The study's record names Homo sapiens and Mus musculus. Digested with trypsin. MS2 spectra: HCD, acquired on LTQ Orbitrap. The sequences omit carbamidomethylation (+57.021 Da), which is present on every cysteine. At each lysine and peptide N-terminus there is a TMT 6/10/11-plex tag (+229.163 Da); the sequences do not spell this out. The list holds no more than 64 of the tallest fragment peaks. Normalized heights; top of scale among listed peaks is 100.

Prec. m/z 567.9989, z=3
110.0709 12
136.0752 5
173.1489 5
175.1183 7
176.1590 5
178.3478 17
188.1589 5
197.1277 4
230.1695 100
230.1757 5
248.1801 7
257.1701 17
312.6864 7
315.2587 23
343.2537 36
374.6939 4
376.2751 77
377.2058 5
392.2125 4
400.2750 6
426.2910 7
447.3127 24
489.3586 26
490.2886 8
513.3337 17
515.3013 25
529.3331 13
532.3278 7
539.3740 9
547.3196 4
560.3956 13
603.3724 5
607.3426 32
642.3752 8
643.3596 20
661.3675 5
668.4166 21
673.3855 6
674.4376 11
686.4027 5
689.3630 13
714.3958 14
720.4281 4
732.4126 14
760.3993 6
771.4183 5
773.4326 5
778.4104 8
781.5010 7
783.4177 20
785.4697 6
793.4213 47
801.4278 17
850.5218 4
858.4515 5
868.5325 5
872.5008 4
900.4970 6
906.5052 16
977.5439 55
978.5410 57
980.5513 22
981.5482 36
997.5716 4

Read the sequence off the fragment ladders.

The precursor sits at m/z 567.9989 with charge 3+, so the neutral mass is 1700.975 Da.

Here is the y series, read from the C-terminus and starting from water plus a proton (19.018):
y1 376.2751: +357.2573 = K(+229.16)
y2 489.3586: +113.0835 = L/I
y3 560.3956: +71.0370 = A
y4 674.4376: +114.0420 = N
From the last y ion to the whole peptide (MH+): 1027.54 = an open gap

The b-ion series, read from the N-terminus, with a start of 1.007 (one proton):
b1 343.2537: +342.2464 = L/I with the terminal +229.16
b2 400.2750: +57.0213 = G
b3 515.3013: +115.0263 = D
b4 643.3596: +128.0583 = Q
b5 714.3958: +71.0362 = A
b6 801.4278: +87.0320 = S
b7 900.4970: +99.0692 = V

Across the two ladders, b 900.4970 to the complement of y 674.4376: 128.05 = Q

Peptide matched to the spectrum: IGDQASVQNALK, computed mass 1700.983 Da. These steps cannot tell L from I.

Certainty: 99%
Fragment ions: {"376.2751": "y1", "489.3586": "y2", "560.3956": "y3", "674.4376": "y4", "343.2537": "b1", "400.2750": "b2", "515.3013": "b3", "643.3596": "b4", "714.3958": "b5", "801.4278": "b6", "900.4970": "b7", "785.4697": "y5-NH3", "783.4177": "b6-H2O", "315.2587": "a1", "686.4027": "a5", "773.4326": "a6", "872.5008": "a7", "230.1695": "intact tag"}